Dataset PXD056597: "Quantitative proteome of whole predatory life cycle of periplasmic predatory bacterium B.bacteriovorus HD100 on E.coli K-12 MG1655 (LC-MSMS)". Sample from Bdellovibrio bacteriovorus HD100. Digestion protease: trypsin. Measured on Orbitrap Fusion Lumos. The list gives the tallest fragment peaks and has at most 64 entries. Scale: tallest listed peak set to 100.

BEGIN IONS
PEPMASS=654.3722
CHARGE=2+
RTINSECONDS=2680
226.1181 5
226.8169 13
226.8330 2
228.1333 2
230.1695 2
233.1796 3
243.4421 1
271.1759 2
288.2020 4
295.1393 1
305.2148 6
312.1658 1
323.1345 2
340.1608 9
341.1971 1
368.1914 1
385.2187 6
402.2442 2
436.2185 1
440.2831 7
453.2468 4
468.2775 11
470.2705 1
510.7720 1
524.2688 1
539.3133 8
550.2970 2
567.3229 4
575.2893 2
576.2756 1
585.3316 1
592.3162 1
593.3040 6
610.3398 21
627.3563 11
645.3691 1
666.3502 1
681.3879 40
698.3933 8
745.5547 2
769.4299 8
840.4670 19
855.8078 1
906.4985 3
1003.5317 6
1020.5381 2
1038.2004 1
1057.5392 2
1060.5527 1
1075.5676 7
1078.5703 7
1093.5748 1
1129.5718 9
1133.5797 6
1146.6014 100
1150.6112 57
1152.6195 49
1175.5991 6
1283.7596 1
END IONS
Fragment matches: y2-NH3 (271.1759), y2 (288.2020), cleaved tag (305.2148), internal PQN (340.1608), internal AAPQ (368.1914), y7++ (385.2187), y3 (402.2442), a1 (440.2831), internal PQNL (453.2468), b1 (468.2775), b2 (539.3133), y5 (627.3563), prec-H2O++ (645.3691), b4 (681.3879), y6 (698.3933), y7 (769.4299), y8 (840.4670), b6 (906.4985), b7 (1020.5381)
Sequence: [+304.2071]-YAAAPQNLR
Confidence: 99%
PTMs: a TMTpro tag on the N-terminus
Formula: C52[13C]7H95N15[15N]2O16
Theoretical neutral mass: 1306.7318 Da
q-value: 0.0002
From protein: Putative lipoprotein (Bd0296, Q6MR05)
Residues: 797-805
Species: Bdellovibrio bacteriovorus